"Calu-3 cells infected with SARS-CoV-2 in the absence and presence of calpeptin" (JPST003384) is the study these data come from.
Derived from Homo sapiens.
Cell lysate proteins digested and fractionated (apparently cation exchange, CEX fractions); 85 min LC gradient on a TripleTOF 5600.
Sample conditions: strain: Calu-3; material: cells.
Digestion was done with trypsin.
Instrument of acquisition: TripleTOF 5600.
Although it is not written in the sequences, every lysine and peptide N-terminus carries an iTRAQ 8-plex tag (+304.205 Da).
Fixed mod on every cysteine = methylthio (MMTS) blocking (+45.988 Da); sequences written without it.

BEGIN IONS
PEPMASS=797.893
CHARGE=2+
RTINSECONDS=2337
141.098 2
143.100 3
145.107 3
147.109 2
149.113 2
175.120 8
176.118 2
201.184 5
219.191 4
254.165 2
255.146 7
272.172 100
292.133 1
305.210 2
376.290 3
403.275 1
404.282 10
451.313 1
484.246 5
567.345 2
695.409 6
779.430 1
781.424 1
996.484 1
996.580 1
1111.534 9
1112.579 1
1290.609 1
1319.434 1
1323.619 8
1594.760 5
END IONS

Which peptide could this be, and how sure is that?
VYQWDDPDPR [99%]

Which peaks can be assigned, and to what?
- y1, 175.120
- y2-NH3, 255.146
- y2, 272.172
- a1, 376.290
- b1, 404.282
- y4, 484.246
- b2, 567.345
- b3, 695.409
- b6, 1111.534
- b8, 1323.619

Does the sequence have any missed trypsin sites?
None.

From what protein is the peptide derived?
Fatty acid synthase (FASN, P49327), residues 958 to 967.

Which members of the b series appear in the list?
b1, b2, b3, b6 and b8.